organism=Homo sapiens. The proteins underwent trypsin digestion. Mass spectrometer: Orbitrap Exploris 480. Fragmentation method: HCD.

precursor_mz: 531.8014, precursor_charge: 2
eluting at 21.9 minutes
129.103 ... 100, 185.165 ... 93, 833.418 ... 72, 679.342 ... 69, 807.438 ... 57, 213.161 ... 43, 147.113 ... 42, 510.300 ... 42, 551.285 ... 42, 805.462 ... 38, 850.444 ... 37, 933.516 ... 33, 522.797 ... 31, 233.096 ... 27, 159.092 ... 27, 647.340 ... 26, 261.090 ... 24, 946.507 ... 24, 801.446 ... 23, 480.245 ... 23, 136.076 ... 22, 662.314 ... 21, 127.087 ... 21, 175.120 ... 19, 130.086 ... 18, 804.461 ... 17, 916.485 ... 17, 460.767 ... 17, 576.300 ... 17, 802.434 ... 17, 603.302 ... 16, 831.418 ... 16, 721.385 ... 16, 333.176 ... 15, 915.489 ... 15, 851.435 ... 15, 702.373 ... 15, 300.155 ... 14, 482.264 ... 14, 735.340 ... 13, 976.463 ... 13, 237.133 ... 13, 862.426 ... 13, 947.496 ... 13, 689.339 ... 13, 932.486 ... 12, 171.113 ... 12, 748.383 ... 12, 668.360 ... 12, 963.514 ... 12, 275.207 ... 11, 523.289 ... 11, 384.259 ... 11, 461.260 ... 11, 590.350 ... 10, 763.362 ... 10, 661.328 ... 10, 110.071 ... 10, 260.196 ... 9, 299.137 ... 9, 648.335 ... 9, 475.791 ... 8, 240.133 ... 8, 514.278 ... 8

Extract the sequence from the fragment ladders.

The precursor sits at m/z 531.8014 with charge 2+, so the neutral mass is 1061.588 Da.

The y-ion series, read from the C-terminus, with a start of 19.018 (water plus a proton):
y1 147.113: +128.095 = K
y? 333.176: +186.063 = perhaps W, or A + D, or E + G (order unknown)
y? 480.245: +147.069 = F
y? 551.285: +71.040 = A
y? 679.342: +128.057 = Q
y? 850.444: +171.102 = K(+43.01)
y? 963.514: +113.070 = L/I
Remainder from the last y ion to MH+: 99.08 = V

b series, read from the N-terminus, starting from a proton (1.007):
b2 213.161: +212.154 = perhaps L/I + V (order unknown)
b3 384.259: +171.098 = K(+43.01)
b? 916.485: +532.226 = a stretch of undetermined residues
Last b ion to MH+ minus water: 128.10 = K

From these steps alone: VLK(+43.01)QAF[186.063]K. L = Leu or Ile.

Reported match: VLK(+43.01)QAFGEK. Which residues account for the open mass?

186.063 Da is GE, whose residues add up to 186.064.
Peptide mass: 1061.587 Da (calculated).

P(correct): 0.90
Labelled peaks: {"y1-18": 129.103, "y1-17": 130.086, "y1": 147.113, "a2": 185.165, "b2": 213.161, "y3": 333.176, "b3": 384.259, "y4": 480.245, "y8^2": 482.264, "precursor-18^2": 522.797, "precursor-17^2": 523.289, "y5": 551.285, "y6-18": 661.328, "y6-17": 662.314, "y6": 679.342, "y7-17": 833.418, "y7": 850.444, "b8": 916.485, "y8-17": 946.507, "y8": 963.514}